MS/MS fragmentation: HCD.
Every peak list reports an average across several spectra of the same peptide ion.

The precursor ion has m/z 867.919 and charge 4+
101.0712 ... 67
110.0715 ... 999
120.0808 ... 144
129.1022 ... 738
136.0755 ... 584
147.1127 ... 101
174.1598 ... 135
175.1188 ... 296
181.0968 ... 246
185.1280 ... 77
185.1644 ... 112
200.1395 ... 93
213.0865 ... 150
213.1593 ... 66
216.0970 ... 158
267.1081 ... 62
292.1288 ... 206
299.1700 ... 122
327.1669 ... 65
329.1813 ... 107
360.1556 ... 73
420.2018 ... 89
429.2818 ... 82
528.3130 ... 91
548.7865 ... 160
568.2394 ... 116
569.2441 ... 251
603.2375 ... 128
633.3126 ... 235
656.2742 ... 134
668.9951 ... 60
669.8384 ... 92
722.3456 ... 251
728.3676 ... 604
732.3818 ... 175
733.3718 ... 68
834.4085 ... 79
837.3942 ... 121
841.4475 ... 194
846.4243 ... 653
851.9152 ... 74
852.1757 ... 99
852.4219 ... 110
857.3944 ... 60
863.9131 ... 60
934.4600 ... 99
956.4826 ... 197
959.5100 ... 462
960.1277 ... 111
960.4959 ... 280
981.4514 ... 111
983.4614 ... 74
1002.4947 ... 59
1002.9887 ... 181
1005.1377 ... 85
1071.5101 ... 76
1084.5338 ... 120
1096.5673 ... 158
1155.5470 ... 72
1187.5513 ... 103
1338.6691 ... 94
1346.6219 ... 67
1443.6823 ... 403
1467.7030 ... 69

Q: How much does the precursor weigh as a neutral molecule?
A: The neutral mass is 3467.647 Da, from (m/z − 1.00728) × 4.

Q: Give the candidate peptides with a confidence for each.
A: KTNLAGLM[Oxidation]DGYFHHEASIEGGQHLNVNVMNR
Conf.: 99%

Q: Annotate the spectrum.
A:
101.0712  immonium Q
110.0715  immonium H
120.0808  immonium F
136.0755  immonium Y
175.1188  y1
185.1280  internal-LA
216.0970  internal-TN
267.1081  internal-HE
299.1700  internal-NLA
327.1669  b3-NH3
329.1813  internal-TNL
420.2018  y3
528.3130  b5
548.7865  y9++
633.3126  y5
668.9951  y18+++
669.8384  y12++
732.3818  y6
837.3942  b23+++
846.4243  y7
851.9152  precursor-CH4SO++++
852.1757  precursor-CH4SO++++ M+1
852.4219  precursor-CH4SO++++ M+2
857.3944  b15-NH3++
934.4600  y17++
959.5100  y8
1002.9887  y18++
1071.5101  y19++
1096.5673  y9
1338.6691  y12
1467.7030  y13

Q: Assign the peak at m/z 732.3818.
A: m/z: 732.3818 | Ion: y6 | Description: the last 6 residues (VNVMNR), charge 1+